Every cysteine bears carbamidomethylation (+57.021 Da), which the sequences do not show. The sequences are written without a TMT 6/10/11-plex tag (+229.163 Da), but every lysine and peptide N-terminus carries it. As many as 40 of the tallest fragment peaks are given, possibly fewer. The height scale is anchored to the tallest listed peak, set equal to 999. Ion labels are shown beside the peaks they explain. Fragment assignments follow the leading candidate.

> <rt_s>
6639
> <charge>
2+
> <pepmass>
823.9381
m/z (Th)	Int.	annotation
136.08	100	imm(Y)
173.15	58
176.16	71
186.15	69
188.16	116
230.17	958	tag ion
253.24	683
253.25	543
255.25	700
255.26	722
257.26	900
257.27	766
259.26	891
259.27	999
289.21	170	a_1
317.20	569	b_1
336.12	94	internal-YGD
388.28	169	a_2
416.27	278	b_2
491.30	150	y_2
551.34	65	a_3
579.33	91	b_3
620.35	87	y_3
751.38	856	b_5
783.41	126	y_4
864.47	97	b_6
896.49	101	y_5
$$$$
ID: SVYGDIYEKD
Conf.: high
Formula: C69[13C]8H117N13[15N]2O24
Monoisotopic mass: 1645.8605 Da
Bonds covered: 7 of 9
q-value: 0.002
Species: Mytilus galloprovincialis
Measured neutral mass: 1645.862 Da
Cleavage: one end was not made by the enzyme

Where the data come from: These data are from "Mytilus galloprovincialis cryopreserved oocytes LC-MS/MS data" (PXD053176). The sample under study is from Mytilus galloprovincialis. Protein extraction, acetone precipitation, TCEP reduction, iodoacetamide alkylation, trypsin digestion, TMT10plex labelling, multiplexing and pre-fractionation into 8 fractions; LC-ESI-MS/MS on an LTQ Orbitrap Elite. Sample conditions: material: oocytes; multiplexed conditions: seawater control, DMSO 1.5 M, ethylene glycol 1.5 M, each cryoprotectant with flash freezing or monitored slow freezing; fraction: 3. Digestion protease: trypsin. Mass spectrometer used: LTQ Orbitrap Elite.